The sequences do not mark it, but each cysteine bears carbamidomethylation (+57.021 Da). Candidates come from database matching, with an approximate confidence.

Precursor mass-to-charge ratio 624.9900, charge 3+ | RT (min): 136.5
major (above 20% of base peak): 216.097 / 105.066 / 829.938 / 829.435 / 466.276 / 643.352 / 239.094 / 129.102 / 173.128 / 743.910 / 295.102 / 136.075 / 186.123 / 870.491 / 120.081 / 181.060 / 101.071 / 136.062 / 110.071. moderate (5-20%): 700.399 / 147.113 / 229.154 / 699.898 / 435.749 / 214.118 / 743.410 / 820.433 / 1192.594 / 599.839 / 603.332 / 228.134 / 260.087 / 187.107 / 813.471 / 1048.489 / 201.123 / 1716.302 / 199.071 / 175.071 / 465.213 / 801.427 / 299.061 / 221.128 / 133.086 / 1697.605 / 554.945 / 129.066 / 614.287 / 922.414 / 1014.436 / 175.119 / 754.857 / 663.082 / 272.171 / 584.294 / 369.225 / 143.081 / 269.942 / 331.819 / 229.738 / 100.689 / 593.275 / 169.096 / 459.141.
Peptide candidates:
1) SQGDSISSQLGPIHPPPR (99%)
Mods: none | Molecular formula: C80H129N25O27 | Theoretical neutral mass: 1871.9490 Da | Matched intensity: 47% | Protein: Far upstream element-binding protein 2 (KHSRP, Q92945) | Residues: 125-142 | Protein's organism: Homo sapiens | Precursor neutral mass: 1871.948 Da | Residues the ladder does not order: S1-Q2, G3-D4, S8-L10, P12-I13
Peak assignments: 175.119 y1, 272.171 y2, 369.225 y3, 466.276 y4, 603.332 y5, 813.471 y7, 870.491 y8, 435.749 y8(2+), 599.839 y11(2+), 643.352 y12(2+), 699.898 y13(2+), 743.410 y14(2+), 829.435 y16(2+), 216.097 b2, 820.433 y16-H2O(2+), 199.071 b2-NH3, 260.087 internal GDS, 101.071 imm(Q), 110.071 imm(H), 700.399 y13(2+) 13C, 829.938 y16(2+) 13C

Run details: The sample was taken from Homo sapiens. Sample conditions: strain: K562; material: nuclei; treatment: UV crosslinking; dose: 0.4 J/cm2 UVC; extract: serial poly(A) RNA interactome capture; method: nanoLC-MS/MS Q Exactive Plus, data-dependent; fraction: strong anion exchange pH 11. Fragmentation: HCD.